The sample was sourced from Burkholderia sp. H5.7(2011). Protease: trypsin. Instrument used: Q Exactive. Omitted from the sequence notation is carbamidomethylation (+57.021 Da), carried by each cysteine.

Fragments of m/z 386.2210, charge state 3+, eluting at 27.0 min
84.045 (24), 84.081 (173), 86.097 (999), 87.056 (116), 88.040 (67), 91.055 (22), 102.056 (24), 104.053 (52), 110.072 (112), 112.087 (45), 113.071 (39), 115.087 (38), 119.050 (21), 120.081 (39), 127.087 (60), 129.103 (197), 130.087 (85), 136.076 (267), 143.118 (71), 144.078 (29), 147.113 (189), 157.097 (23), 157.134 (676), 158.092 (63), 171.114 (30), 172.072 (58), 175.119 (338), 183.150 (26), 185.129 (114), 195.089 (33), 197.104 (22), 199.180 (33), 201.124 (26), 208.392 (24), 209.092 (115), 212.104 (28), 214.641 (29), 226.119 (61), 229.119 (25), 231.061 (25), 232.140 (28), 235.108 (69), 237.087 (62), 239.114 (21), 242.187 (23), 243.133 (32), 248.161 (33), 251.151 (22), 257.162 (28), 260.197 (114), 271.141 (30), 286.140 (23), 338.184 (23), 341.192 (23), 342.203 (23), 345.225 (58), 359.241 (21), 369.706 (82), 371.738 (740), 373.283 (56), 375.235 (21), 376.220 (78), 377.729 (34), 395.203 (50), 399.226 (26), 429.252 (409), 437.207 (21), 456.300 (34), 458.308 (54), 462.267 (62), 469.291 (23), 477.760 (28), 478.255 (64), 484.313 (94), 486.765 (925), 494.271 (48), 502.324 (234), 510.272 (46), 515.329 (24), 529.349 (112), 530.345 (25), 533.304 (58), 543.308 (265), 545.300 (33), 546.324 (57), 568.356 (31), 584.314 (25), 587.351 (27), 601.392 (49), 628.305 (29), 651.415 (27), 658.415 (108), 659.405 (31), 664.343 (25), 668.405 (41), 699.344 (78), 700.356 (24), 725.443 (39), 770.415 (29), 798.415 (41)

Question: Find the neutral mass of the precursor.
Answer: First m/z − 1.00728, then × 3: 1155.641 Da.

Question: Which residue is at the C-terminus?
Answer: R (arginine).

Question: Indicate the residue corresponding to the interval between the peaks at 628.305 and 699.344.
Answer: The gap amounts to 71.039; the matching residue is alanine (A) at residue mass 71.037.

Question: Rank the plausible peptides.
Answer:
* ALDDGRALAVR (confidence 0.99)

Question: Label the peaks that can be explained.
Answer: 175.119 is y1, 345.225 is y3, 458.308 is y4, 529.349 is y5, 371.738 is y7++, 429.252 is y8++, 486.765 is y9++, 543.308 is y10++, 185.129 is b2, 628.305 is b6, 699.344 is b7, 158.092 is y1-NH3, 257.162 is y2-NH3, 725.443 is y7-NH3, 477.760 is y9-H2O++, 478.255 is y9-NH3++, 157.134 is a2, 143.118 is internal AV-CO, 171.114 is internal AV, 201.124 is internal LD-CO, 229.119 is internal LD, 231.061 is internal DD, 86.097 is immonium L/I, 88.040 is immonium D, 112.087 is immonium R-NH3

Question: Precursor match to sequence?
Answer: The calculated m/z equals 386.2193; accordingly, the error equals +4.4 ppm.